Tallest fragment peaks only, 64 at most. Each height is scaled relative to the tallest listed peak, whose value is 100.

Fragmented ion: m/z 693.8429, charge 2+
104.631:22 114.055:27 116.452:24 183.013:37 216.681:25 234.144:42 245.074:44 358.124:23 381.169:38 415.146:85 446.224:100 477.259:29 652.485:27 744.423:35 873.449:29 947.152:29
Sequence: [Acetyl]-ADEGVEVAKPDSK
Certainty: 0.99
Chemical formula: C58H95N15O24
Share of listed intensity explained: 58%
Bond coverage: 6 of 12
Protein match: Nascent polypeptide-associated complex subunit alpha-like UBA domain-containing protein (LOC112292191, A9TLH0)
Location: 2-14
Measured neutral mass: 1385.671 Da
Order not fixed by the main ion series: D2-E3, V5-E6, V7-K9, P10-D11, S12-K13
Explained peaks: b1 = 114.055 | y2 = 234.144 | DE internal = 245.074 | b3 = 358.124 | b4 = 415.146 | y4 = 446.224 | y7 = 744.423

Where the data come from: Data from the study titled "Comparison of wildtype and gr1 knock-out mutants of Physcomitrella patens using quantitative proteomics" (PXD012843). In terms of species, the sample is from Physcomitrium patens. Experimental condition: material: protonema; treatment: high light; time: 1 h; mixed genotypes: wild type background (plastid roGFP2 sensor line) and gr1 knockout. The peptides result from digestion with trypsin. The fragmentation method was HCD, and the measurements were made on Q Exactive.